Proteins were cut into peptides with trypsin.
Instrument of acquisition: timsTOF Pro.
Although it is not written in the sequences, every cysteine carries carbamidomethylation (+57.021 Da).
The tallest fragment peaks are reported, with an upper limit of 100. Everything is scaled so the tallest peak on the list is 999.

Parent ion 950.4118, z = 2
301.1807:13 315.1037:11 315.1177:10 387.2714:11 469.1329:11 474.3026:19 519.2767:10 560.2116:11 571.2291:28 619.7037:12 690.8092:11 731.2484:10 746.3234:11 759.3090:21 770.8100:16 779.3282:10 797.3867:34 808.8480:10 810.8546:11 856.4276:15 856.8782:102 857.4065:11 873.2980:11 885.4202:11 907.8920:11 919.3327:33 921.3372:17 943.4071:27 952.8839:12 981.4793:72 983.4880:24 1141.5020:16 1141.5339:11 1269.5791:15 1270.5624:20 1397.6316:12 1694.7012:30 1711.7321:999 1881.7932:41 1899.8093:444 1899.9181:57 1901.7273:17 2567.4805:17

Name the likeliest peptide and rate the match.
STPGCQQCPSCYSLVR (prob. 99%)

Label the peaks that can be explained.
387.2714  y3
474.3026  y4
797.3867  y6
981.4793  y8
1141.5020  y9
1269.5791  y10
1397.6316  y11
779.3282  y12^2
1711.7321  y14
759.3090  b7
919.3327  b8
690.8092  y11-17^2
770.8100  y12-17^2
1694.7012  y14-17
1899.8093  precursor
571.2291  int(PGCQQ)

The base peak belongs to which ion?
m/z 1711.7321 corresponds to y14, i.e. the last 14 residues (PGCQQCPSCYSLVR), charge 1+.

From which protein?
Laminin subunit gamma-1 (LOC113119088, A0A6P6RF41, Carassius auratus), residues 1008 to 1023; it is shared, with other genes numbering 14.